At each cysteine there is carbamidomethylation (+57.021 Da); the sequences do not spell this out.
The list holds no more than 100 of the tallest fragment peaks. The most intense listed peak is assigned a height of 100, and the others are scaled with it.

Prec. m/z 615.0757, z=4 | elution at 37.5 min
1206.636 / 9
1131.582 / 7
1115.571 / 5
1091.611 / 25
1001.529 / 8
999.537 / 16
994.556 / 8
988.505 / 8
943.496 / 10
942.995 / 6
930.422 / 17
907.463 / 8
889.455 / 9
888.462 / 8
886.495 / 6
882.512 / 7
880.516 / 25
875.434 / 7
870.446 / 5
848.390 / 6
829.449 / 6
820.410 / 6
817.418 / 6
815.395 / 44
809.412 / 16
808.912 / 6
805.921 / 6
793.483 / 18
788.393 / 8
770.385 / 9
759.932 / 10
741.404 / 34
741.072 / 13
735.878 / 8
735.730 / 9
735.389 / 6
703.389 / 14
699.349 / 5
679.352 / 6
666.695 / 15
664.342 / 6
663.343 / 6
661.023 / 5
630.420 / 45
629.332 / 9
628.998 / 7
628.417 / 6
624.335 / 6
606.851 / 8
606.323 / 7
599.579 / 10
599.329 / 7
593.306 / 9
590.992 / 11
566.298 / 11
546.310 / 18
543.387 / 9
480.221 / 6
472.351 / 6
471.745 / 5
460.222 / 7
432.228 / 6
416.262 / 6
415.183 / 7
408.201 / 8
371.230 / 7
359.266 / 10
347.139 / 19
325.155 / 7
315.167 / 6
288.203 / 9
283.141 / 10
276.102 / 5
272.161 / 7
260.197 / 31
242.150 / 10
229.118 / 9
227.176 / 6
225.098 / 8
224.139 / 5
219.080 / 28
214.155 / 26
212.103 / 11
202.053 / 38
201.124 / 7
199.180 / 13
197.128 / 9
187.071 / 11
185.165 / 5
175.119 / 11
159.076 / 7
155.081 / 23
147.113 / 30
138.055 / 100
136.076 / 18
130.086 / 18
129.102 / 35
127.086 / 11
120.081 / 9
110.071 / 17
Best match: AM(+15.99)QIIDNHLAKDPNSYSALVLK
Certainty: 99%
Mods: oxidation on M2 | Molecular formula: C108H177N29O34S | Calculated monoisotopic mass: 2456.2733 Da | Intensity explained: 43% | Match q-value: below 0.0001
Ions assigned: 110.07: immonium H, 129.10: y1-H2O+, 130.09: y1-NH3+, 136.08: immonium Y, 147.11: y1+, 155.08: b2-CH4SO+, 219.08: b2+, 260.20: y2+, 272.16: int. SAL, 283.14: b3-CH4SO+, 315.17: int. AKD, 347.14: b3+, 359.27: y3+, 371.23: int. SALV, 432.23: a4+, 460.22: b4+, 472.35: y4+, 480.22: int. IDNH, 543.39: y5+, 546.31: y10++, 624.34: b6-CH4SO+, 629.00: y17+++, 629.33: y17+++ isotope, 630.42: y6+, 666.70: y18+++, 703.39: y13++, 759.93: y14++, 793.48: y7+, 875.43: b8-CH4SO+, 880.52: y8+, 943.00: y17++, 943.50: y17++ isotope, 994.56: y9+, 999.54: y18++, 1091.61: y10+, 1206.64: y11+

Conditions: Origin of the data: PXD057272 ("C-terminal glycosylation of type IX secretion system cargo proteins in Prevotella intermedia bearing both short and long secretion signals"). Organism of origin: Prevotella intermedia ATCC 25611 = DSM 20706. Experimental condition: strain: ATCC 25611; medium: brain-heart infusion and tryptic soy broth with hemin, vitamin K and cysteine; time: 24 h growth. Protein digestion was performed with trypsin. Note that the instrument was Orbitrap Fusion Lumos.